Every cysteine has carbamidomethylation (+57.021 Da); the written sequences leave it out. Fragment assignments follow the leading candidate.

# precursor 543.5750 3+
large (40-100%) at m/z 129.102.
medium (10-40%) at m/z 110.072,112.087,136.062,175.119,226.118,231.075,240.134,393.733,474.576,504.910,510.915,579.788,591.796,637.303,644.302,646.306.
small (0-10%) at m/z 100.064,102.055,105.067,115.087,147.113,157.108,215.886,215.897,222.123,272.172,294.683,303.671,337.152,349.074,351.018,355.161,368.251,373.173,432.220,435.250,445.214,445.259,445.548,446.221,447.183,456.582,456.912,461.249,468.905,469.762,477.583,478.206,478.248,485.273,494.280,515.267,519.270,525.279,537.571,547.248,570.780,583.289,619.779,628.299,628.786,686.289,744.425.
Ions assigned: none made
Sequence: no reliable match

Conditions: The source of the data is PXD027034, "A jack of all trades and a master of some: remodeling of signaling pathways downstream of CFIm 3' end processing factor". Sample from Homo sapiens. Sample conditions: material: cultured cells (cell line). The data come from Q Exactive HF.